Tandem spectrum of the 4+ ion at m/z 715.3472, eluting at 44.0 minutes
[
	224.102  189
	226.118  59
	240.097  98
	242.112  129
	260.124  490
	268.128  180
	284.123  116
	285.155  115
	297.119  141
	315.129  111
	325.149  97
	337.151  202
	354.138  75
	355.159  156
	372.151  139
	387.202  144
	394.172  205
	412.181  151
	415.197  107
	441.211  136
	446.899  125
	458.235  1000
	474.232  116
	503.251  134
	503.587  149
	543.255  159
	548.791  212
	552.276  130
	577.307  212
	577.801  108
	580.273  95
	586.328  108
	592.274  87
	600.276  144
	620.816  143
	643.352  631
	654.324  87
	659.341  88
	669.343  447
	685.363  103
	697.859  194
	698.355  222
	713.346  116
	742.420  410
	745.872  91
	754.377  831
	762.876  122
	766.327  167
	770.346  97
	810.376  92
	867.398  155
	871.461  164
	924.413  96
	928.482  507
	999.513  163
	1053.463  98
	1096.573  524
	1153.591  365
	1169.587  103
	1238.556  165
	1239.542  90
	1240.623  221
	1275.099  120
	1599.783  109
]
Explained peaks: 458.235 is y4, 586.328 is y5 +K, 643.352 is y6 +G, 742.420 is y7 +V, 871.461 is y8 +E, 928.482 is y9 +G, 999.513 is y10 +A, 1096.573 is y11 +P, 548.791 is y11(2+), 1153.591 is y12 +G, 1240.623 is y13 +S, 620.816 is y13(2+), 669.343 is y14(2+) +P, 697.859 is y15(2+) +G, 754.377 is y16(2+) +P[Oxidation], 503.251 is y16(3+), 315.129 is b3 +GEQ, 372.151 is b4 +G, 1053.463 is b11, 441.211 is y4-NH3, 285.155 is y5-NH3(2+), 297.119 is b3-H2O, 354.138 is b4-H2O, 224.102 is int(GPS-H2O), 226.118 is int(GPA), 242.112 is int(GPS), 268.128 is int(GPP[Oxidation]), 284.123 is int(PGE), 325.149 is int(GPP[Oxidation]G), 355.159 is int(P[Oxidation]GPS), 412.181 is int(EQGP), 415.197 is int(PP[Oxidation]GF), 543.255 is int(PP[Oxidation]GFQ), 600.276 is int(PP[Oxidation]GFQG), 503.587 is y16(3+) M+1, 698.355 is y15(2+) M+1
Proposed peptides:
- GEQGPP[Oxidation]GPP[Oxidation]GFQGLP[Oxidation]GPSGPAGEVGKPGER | low, 60%

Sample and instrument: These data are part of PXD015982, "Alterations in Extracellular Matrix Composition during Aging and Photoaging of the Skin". The biological material was derived from Homo sapiens. Conditions of this sample: material: skin, hip; extract: insoluble ECM fraction (CNBr digest). The digest was prepared with trypsin. Which instrument? LTQ Orbitrap Velos.